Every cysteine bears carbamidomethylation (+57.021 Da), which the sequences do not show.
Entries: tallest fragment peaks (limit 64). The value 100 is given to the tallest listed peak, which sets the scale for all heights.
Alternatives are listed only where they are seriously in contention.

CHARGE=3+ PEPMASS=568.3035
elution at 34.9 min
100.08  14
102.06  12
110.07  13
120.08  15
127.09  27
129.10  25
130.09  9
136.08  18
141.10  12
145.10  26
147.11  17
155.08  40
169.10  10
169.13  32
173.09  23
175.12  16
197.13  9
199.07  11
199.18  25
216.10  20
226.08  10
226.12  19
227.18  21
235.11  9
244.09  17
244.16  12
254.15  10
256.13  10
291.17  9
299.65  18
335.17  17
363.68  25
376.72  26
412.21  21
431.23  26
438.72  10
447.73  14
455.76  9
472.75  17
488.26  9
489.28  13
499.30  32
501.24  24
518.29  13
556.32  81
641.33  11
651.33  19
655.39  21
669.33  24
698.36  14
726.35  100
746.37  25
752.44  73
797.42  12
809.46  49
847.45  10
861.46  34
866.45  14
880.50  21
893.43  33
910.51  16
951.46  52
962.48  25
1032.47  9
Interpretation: RGETGPAGPAGPVGPVGAR
Confidence: 0.99
Not ruled out: none close
Modified residues: none | Formula: C72H119N25O23 | Intensity explained: 60% | Organism: Homo sapiens | Measured neutral mass: 1701.889 Da | Peptide ends: one end was not made by the enzyme
Explained peaks:
immonium E 102.06
internal GP-CO 127.09
internal PA-CO 141.10
internal GP 155.08
internal PA 169.10
internal PV-CO 169.13
y(1)+ 175.12
internal PV 197.13
internal GPA 226.12
internal GPV 254.15
internal TGP 256.13
b(6)++ 299.65
b(7)++ 335.17
b(8)++ 363.68
y(8)++ 376.72
b(9)++ 412.21
b(10)-H2O++ 438.72
b(10)++ 447.73
y(11)++ 489.28
y(5)+ 499.30
b(5)+ 501.24
y(6)+ 556.32
a(7)+ 641.33
y(7)+ 655.39
b(7)+ 669.33
a(8)+ 698.36
b(8)+ 726.35
y(8)+ 752.44
y(9)+ 809.46
y(10)+ 880.50
b(11)+ 951.46

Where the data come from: The sample was taken from Homo sapiens. The sample: material: tumor tissue; clinical group: adamantinomatous craniopharyngioma. The peptides result from digestion with trypsin. Acquisition: HCD on Q Exactive Plus.